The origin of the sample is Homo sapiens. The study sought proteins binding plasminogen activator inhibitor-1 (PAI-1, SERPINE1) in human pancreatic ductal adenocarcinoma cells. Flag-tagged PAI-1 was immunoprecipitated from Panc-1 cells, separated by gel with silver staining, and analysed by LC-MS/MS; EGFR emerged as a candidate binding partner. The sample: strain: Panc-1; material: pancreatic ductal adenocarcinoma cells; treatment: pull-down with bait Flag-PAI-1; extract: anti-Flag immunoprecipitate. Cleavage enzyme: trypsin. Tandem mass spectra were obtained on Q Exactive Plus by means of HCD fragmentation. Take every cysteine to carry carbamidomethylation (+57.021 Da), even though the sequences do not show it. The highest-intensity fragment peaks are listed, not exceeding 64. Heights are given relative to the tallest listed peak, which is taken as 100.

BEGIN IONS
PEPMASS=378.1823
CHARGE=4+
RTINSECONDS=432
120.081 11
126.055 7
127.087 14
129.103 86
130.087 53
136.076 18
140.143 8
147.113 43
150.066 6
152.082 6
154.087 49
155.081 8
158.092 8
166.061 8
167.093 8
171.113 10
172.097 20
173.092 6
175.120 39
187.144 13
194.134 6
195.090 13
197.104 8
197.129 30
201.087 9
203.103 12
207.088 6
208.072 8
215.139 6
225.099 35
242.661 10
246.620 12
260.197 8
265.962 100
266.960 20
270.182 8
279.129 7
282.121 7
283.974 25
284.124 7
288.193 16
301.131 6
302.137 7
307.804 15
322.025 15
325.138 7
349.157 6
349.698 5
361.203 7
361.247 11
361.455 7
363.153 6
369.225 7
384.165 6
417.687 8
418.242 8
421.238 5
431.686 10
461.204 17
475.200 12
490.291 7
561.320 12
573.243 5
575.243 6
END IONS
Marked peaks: 129.103 [y1-H2O]; 130.087 [y1-NH3]; 136.076 [immonium Y]; 147.113 [y1]; 197.104 [a2]; 207.088 [b2-H2O]; 225.099 [b2]; 260.197 [y2]; 282.121 [b3]; 284.124 [int. AET-H2O]; 302.137 [int. AET]; 325.138 [b6^2]; 349.698 [y6^2]; 361.247 [y3]; 475.200 [b8^2]; 490.291 [y4]; 561.320 [y5]; 575.243 [b10^2]
Best match: SHGTHEYHAETIK
Confidence in the match: 99%
Mods: none; Elemental formula: C65H96N20O22; Monoisotopic mass: 1508.7008 Da; From protein: Pyruvate kinase PKM (PKM, P14618); Organism: Homo sapiens; Neutral mass: 1508.700 Da; Termini: one end was not made by the enzyme; Order not fixed by the main ion series: S1-H2, T4-E6